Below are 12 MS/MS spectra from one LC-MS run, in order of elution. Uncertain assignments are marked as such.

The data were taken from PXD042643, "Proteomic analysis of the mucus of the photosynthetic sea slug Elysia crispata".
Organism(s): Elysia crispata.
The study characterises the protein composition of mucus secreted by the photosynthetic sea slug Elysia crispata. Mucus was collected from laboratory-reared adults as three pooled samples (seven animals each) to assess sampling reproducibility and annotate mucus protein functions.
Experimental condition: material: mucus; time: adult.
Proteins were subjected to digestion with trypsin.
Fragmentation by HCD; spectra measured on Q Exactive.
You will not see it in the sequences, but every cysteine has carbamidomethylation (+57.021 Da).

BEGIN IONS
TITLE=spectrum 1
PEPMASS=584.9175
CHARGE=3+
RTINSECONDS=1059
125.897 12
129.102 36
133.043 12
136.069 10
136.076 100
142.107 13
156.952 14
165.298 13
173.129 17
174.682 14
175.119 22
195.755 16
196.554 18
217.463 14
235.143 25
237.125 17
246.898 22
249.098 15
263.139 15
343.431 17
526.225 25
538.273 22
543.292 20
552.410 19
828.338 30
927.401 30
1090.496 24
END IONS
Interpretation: HESATHYVDAGSCYR (90%)
PTMs: only the fixed ones | Monoisotopic mass: 1751.7322 Da | From protein: Alpha-SNAP (RRG08_042643, A0AAE0XQI0)
What each peak is:
mz,ion
133.043,Imm-C(cam)
136.076,Imm-Y
175.119,y1
249.098,b2-H2O
526.225,b5
828.338,y7
927.401,y8

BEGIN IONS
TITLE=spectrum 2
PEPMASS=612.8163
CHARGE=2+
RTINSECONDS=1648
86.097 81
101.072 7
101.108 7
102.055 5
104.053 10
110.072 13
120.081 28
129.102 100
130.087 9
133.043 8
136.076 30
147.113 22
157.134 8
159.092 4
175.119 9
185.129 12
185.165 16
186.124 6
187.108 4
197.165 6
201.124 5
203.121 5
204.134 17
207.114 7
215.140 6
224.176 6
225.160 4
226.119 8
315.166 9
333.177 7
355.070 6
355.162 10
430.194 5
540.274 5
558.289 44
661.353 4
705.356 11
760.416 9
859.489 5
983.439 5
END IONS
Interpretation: KLDYFPGAEGK (99%)
PTMs: none | Monoisotopic mass: 1223.6186 Da | From protein: Uncharacterized protein (RRG08_036876, A0AAE1AZJ1)
What each peak is:
mz,ion
86.097,Imm-L/I
101.108,a1
102.055,Imm-E
120.081,Imm-F
129.102,y1-H2O
130.087,y1-NH3
136.076,Imm-Y
147.113,y1
186.124,y2-H2O
187.108,y2-NH3
204.134,y2
224.176,b2-H2O
225.160,b2-NH3
226.119,int(PGA)
315.166,y3-H2O
333.177,y3
355.162,int(PGAE)
540.274,y6-H2O
558.289,y6
705.356,y7
983.439,y9

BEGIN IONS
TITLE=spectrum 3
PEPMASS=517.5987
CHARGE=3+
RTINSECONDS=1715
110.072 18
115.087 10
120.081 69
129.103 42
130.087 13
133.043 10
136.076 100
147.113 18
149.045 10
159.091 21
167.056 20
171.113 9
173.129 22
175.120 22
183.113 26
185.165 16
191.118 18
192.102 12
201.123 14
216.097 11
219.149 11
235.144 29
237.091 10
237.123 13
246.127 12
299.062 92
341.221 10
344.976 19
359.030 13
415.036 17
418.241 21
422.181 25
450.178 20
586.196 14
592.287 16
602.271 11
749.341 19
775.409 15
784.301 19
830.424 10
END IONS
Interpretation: YVLDGEVDVNSGRK (60%)
What each peak is:
mz,ion
129.103,y1-H2O
130.087,y1-NH3
136.076,Imm-Y
147.113,y1
235.144,a2
775.409,y7

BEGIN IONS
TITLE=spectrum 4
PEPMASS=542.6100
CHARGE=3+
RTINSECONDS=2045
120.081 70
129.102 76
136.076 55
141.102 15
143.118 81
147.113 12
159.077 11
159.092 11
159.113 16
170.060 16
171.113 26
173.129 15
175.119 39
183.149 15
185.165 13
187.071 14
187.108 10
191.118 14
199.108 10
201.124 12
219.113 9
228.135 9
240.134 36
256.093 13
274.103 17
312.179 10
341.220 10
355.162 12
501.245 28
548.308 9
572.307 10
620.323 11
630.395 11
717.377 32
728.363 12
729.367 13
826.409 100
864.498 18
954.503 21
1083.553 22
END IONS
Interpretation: AVGESVEKPLDYYR (99%)
PTMs: none | Monoisotopic mass: 1624.8097 Da | From protein: UDP-glucose 4-epimerase (RRG08_002050, A0AAE1DHQ6)
What each peak is:
mz,ion
136.076,Imm-Y
143.118,a2
159.077,int(GE-CO)
159.113,int(SV-CO)
171.113,b2
175.119,y1
187.071,int(GE)
187.108,int(SV)
228.135,b3
256.093,int(GES-H2O)
274.103,int(GES)
501.245,y3
728.363,y12++
826.409,y6
954.503,y7
1083.553,y8

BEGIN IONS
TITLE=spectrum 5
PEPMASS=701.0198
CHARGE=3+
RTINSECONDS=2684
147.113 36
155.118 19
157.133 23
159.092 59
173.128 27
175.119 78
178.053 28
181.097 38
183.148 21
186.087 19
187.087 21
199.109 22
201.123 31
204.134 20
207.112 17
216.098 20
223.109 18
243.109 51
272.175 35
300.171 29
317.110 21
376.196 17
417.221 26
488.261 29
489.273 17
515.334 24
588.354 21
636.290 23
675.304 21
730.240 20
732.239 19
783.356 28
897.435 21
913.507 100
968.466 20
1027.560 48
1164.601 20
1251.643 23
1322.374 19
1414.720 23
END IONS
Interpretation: GGQFPTVYSHNPDLVISNR (99%)
PTMs: none | Monoisotopic mass: 2100.0389 Da | From protein: Ciliary microtubule inner protein 2C (RRG08_065338, A0AAE0YK85)
What each peak is:
mz,ion
175.119,y1
243.109,b3
376.196,y3
489.273,y4
588.354,y5
913.507,y8
1027.560,y9
1164.601,y10
1251.643,y11
1414.720,y12

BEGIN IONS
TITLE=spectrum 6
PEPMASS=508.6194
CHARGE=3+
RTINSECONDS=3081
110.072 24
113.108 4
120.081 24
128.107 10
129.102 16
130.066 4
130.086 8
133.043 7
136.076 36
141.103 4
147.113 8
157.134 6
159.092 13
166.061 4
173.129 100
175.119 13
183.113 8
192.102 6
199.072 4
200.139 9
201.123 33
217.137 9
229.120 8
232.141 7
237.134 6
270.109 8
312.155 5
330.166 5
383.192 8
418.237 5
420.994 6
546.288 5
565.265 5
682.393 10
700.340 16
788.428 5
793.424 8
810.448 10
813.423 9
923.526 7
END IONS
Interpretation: SILDTAIQADHIVK (90%)
PTMs: none | Monoisotopic mass: 1522.8355 Da | From protein: BRO1 domain-containing protein (RRG08_045765, A0AAE1AZG1)
What each peak is:
mz,ion
110.072,Imm-H
129.102,y1-H2O
130.086,y1-NH3
147.113,y1
173.129,a2
183.113,b2-H2O
201.123,b2
229.120,int(LD)
312.155,int(LDT-H2O)
330.166,int(LDT)
682.393,y6
793.424,y7-NH3
810.448,y7
923.526,y8

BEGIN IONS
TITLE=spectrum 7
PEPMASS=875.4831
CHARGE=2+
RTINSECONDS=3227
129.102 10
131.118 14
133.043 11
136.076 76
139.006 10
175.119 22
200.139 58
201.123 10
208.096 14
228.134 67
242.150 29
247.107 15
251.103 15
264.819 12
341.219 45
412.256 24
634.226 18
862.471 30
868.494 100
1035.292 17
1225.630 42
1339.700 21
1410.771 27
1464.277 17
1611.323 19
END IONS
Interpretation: NIIAINQDPLGNQAIR (90%)
PTMs: none | Monoisotopic mass: 1748.9533 Da | From protein: Alpha-galactosidase (RRG08_010046, A0AAE1EBF7)
What each peak is:
mz,ion
175.119,y1
200.139,a2
228.134,b2
341.219,b3
412.256,b4
868.494,y8
1225.630,y11

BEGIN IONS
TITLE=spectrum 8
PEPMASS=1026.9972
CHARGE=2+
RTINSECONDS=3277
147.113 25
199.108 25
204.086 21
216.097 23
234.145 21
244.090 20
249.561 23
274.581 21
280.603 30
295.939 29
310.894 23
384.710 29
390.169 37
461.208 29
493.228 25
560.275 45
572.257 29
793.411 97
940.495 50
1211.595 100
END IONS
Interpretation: TNEAGAQAVAEAFPEYAVSK (90%)
PTMs: none | Monoisotopic mass: 2051.9800 Da | From protein: Dimethylargininase (RRG08_014953, A0AAE0YBX1)
What each peak is:
mz,ion
147.113,y1
216.097,b2
234.145,y2
390.169,int(PEY)
560.275,int(PEYAV)
793.411,y7
1211.595,y11

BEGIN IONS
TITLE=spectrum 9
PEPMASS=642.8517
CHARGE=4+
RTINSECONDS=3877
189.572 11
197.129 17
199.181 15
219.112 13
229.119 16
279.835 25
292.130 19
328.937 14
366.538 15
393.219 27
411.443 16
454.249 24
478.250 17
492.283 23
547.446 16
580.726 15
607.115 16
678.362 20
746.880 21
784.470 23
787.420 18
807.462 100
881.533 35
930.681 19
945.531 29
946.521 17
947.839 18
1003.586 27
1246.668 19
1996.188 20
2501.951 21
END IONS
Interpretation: VGLRPFHPVYQESIPGLWVM(+15.99)VK (90%)
PTMs: oxidation on M20 | Monoisotopic mass: 2567.3723 Da | From protein: Uncharacterized protein (RRG08_013977, A0AAE1DAE7)
What each peak is:
mz,ion
393.219,y3
492.283,y4
678.362,y5
746.880,b13-H2O++
784.470,y7-CH4SO
807.462,b7
945.531,y8
1003.586,b9

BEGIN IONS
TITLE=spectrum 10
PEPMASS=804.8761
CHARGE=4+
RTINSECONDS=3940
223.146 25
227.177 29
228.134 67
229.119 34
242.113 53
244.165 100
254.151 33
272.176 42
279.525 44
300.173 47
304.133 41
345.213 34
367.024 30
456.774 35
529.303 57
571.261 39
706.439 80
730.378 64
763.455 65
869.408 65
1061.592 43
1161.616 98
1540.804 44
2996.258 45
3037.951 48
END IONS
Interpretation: QVFPDHYIHLGGDEVSFACWQSNPDVAK (60%)
What each peak is:
mz,ion
228.134,b2
529.303,y5
730.378,y7
869.408,y15++

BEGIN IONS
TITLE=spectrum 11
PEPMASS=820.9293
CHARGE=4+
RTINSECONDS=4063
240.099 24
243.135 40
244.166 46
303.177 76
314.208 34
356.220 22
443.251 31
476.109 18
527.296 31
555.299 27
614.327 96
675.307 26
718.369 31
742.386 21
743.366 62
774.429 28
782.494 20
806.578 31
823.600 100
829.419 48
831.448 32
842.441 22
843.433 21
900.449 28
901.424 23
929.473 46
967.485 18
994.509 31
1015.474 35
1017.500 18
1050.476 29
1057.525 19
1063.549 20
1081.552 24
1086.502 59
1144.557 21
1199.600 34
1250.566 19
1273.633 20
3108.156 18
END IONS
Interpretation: VKEQFHFPQNNLVITSIDIQSVEPVDQR (90%)
PTMs: none | Monoisotopic mass: 3279.6888 Da | From protein: Major vault protein (RRG08_024695, A0AAE0YF41)
What each peak is:
mz,ion
303.177,y2
314.208,int(VIT)
614.327,y5
743.366,y6
842.441,y7
929.473,y8
1057.525,y9

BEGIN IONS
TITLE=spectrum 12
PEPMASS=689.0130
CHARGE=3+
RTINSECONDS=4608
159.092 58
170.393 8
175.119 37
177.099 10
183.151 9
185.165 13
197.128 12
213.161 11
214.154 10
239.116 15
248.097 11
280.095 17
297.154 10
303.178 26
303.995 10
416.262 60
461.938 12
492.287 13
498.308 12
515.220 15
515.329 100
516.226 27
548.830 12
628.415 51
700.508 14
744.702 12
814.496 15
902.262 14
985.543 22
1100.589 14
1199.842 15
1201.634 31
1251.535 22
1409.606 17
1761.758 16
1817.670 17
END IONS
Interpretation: (-17.03)-QVLCDTHKDGGGWIVIQR (90%)
PTMs: cyclisation to pyroglutamate on the N-terminus | Monoisotopic mass: 2064.0211 Da | From protein: Fibrinogen C-terminal domain-containing protein (RRG08_012638, A0AAE1B716)
What each peak is:
mz,ion
159.092,Imm-W
175.119,y1
185.165,int(VL-CO)
213.161,int(VL)
239.116,int(TH)
303.178,y2
416.262,y3
498.308,y4-NH3
515.329,y4
628.415,y5
814.496,y6
1100.589,y10
1251.535,b12